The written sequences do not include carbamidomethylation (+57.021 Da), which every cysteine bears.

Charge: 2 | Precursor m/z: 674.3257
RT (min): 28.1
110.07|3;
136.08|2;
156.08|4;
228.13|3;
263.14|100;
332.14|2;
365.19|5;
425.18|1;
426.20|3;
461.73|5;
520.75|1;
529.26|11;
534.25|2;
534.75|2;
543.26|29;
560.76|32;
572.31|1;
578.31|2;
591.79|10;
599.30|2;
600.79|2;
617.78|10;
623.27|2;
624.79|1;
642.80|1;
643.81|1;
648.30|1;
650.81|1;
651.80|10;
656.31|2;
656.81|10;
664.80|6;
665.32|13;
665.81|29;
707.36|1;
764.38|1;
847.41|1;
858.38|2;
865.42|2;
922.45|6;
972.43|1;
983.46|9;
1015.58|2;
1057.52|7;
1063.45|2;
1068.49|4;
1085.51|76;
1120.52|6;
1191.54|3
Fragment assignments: {"y2": 263.14, "y3": 426.20, "y9": 983.46, "y10": 1120.52, "y10++": 560.76, "y11++": 617.78, "b2": 228.13, "b3": 365.19, "b5": 578.31, "b6": 707.36, "b7": 764.38, "b8": 865.42, "b9": 922.45, "b9++": 461.73, "b10": 1085.51, "b10++": 543.26, "b11++": 591.79, "b8-H2O": 847.41, "b10-NH3": 1068.49, "b10-H2O++": 534.25, "b10-NH3++": 534.75, "a10": 1057.52, "precursor-H2O++": 665.32, "precursor-NH3++": 665.81, "Imm-H": 110.07, "Imm-Y": 136.08}
Shortlist:
1. INHGREGTGYPF (prob. 99%)
Formula: C60H86N18O18 | Precursor error: +0.1 ppm | Explained intensity: 84% | Cleavages seen: 10 of 11 | Measured neutral mass: 1346.637 Da

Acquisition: Sample conditions: run type: standard. Ion dissociation was performed by HCD. Material: synthetic peptides.